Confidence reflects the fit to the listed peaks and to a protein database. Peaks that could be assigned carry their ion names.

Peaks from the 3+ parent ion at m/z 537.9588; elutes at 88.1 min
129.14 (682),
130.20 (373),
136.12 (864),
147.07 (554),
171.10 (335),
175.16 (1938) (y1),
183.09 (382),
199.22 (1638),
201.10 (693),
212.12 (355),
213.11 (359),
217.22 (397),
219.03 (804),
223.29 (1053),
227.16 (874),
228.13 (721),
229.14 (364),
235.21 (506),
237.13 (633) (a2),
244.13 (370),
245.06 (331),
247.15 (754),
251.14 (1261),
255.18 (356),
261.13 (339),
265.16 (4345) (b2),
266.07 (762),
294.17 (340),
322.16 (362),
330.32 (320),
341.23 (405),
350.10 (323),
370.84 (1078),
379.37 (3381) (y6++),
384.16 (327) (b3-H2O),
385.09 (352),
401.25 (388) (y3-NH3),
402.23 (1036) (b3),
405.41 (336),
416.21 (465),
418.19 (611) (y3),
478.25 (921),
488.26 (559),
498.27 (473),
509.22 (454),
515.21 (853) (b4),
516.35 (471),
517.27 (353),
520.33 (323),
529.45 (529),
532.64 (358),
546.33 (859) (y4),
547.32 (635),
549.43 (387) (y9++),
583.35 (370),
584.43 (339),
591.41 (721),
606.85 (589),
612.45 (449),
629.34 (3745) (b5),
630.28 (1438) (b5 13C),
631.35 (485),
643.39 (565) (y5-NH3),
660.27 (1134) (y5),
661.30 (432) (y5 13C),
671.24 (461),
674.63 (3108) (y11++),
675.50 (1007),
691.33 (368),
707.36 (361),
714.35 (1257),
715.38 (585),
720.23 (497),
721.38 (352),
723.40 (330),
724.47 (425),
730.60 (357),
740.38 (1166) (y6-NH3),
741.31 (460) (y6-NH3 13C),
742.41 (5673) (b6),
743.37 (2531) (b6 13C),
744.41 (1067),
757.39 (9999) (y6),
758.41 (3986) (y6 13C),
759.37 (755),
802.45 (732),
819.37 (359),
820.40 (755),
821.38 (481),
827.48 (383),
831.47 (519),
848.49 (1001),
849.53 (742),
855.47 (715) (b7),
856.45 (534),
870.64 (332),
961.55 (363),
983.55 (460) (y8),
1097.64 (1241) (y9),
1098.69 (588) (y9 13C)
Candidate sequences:
* ELHINLIPNKQDR, carrying a sodium ion in place of a proton (+21.982 Da) at an undetermined site [0.90]
From protein: Heat shock protein HSP 90-alpha (HSP90AA1, P07900) | Location: 75-87

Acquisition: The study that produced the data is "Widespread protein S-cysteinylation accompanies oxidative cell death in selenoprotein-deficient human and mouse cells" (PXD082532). Organisms in this study: Homo sapiens and Mus musculus. The sample: extract: in-gel tryptic digest. Proteolytic enzyme: trypsin. Mass spectrometer: Orbitrap Fusion Lumos. Fragmentation method: HCD. The fragment scans are low resolution (about ±0.5 m/z).